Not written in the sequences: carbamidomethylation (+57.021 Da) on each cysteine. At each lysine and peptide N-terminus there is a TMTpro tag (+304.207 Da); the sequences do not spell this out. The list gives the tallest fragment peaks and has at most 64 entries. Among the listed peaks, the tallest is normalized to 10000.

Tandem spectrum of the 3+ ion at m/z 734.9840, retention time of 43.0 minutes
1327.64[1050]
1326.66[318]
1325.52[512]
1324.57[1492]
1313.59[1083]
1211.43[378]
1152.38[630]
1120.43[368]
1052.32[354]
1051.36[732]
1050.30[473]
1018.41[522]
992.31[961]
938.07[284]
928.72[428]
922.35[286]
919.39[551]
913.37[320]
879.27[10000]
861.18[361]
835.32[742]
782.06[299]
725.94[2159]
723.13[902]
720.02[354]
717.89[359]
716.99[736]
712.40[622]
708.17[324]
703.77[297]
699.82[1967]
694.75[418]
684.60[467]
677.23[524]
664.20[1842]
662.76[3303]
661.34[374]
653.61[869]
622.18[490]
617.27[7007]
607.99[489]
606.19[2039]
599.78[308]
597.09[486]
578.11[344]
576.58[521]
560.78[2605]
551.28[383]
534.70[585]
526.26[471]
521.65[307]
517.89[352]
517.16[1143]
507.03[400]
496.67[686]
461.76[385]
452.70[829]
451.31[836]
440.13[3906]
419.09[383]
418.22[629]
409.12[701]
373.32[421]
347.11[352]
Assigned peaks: 347.11 (y3); 622.18 (y5); 879.27 (y7); 440.13 (y7²⁺); 992.31 (y8); 496.67 (y8²⁺); 1152.38 (y9); 576.58 (y9²⁺); 684.60 (y11²⁺); 677.23 (b4); 835.32 (b6); 922.35 (b7); 1051.36 (b8); 526.26 (b8²⁺); 1211.43 (b9); 606.19 (b9²⁺); 1324.57 (b10); 662.76 (b10²⁺); 517.16 (b8-H2O²⁺); 653.61 (b10-H2O²⁺); 1052.32 (b8 M+1); 1325.52 (b10 M+1)
Interpretation: ATAESASECLPCDCN[+0.9840]GR 95%
Mods: deamidation on N15
Error: -0.5 ppm
Share of listed intensity explained: 48%
Bond coverage: 8 of 16
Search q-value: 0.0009
Protein match: Laminin subunit gamma-1 (LAMC1, P11047)
Protein positions: 331-347
Taxon: Homo sapiens
Observed mass: 2201.930 Da
Order taken from the database: A1-E4, S5-A6, P11-C12, D13-C14, N15-R17

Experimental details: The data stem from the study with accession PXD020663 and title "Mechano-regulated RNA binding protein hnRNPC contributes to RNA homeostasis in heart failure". The sample was obtained from Homo sapiens. The digesting enzyme was trypsin. Instrument: Orbitrap Fusion Lumos; fragmentation: CID. Expect fragment mass errors of up to 0.5 m/z.